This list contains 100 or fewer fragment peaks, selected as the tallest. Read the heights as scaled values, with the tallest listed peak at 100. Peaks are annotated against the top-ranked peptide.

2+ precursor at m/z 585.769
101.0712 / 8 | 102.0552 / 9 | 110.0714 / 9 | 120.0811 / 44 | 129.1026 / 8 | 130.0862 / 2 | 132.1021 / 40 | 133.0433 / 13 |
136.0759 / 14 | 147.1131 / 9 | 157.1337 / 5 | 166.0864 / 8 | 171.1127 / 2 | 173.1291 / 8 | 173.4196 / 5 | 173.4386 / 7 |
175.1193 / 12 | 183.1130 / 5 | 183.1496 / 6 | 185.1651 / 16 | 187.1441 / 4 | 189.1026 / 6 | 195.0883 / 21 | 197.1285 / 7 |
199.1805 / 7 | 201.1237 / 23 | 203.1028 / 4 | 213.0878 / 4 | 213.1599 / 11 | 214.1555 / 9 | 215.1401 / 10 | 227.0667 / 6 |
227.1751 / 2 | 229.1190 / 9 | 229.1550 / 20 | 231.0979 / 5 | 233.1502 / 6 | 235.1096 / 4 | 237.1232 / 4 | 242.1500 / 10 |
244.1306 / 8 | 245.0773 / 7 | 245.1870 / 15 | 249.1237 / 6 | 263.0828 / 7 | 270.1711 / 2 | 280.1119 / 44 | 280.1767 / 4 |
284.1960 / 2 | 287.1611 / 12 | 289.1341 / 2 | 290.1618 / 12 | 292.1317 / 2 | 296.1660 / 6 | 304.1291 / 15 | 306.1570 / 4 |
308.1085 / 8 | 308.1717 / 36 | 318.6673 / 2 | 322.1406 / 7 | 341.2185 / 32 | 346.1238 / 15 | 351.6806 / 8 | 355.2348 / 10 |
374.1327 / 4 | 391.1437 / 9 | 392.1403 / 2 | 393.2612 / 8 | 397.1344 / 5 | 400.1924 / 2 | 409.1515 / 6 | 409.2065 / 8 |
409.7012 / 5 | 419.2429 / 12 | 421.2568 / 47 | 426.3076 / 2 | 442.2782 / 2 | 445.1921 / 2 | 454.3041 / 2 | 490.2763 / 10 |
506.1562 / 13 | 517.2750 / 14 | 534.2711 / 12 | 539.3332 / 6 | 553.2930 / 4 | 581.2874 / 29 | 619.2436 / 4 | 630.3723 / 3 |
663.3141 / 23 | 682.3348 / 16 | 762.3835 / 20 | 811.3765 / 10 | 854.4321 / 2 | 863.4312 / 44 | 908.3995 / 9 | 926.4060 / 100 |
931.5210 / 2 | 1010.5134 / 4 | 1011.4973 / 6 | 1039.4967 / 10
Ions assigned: 175.1193: y1 +R, 306.1570: y2 +M, 419.2429: y3 +I, 534.2711: y4 +D, 663.3141: y5 +E, 762.3835: y6 +V, 863.4312: y7 +T, 1010.5134: y8 +F, 308.1085: b2 +C(+57.02)F, 409.1515: b3 +T, 289.1341: y2-NH3, 391.1437: b3-H2O, 133.0433: a1, 280.1119: a2, 445.1921: TVED internal, 102.0552: Imm-E, 120.0811: Imm-F
Call: C(+57.02)FTVEDIMR (99%)
Mods: carbamidomethylation on C1 | Calculated monoisotopic mass: 1169.5209 Da | Bond coverage: 8 of 8

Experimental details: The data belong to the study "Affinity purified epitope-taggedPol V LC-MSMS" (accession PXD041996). Sample from Arabidopsis thaliana. Experimental condition: strain: T87 cell line; material: cultured cells; genotype: stably expressing 3xFLAG-10xHis-NRPE1 and GFP; extract: anti-FLAG affinity purified Pol V complex; medium: JPL3 medium. Protease: trypsin. Tandem mass spectra were obtained on Q Exactive by means of HCD fragmentation.